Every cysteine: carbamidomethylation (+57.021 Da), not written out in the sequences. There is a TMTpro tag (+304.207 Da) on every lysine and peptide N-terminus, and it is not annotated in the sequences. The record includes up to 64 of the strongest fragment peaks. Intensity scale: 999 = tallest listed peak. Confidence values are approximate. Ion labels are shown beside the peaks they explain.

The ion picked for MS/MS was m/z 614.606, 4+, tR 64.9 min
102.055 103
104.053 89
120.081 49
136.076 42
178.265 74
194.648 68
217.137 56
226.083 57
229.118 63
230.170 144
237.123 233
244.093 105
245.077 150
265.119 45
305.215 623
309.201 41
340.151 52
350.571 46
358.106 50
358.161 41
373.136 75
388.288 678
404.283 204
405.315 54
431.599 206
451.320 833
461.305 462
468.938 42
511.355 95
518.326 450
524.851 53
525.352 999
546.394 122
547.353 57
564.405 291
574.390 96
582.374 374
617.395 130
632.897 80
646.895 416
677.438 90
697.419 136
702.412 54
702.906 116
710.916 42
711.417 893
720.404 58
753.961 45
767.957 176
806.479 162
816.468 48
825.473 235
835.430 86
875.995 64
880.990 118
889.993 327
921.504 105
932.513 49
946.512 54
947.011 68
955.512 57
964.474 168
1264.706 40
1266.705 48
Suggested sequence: no confident match
Neutral mass: 2454.395 Da

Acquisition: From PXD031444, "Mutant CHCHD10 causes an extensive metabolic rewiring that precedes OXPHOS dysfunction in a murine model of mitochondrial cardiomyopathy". Organism(s): Mus musculus. Recorded for this sample: material: heart. Digestion protease: trypsin. Acquisition: HCD on Orbitrap Fusion Lumos.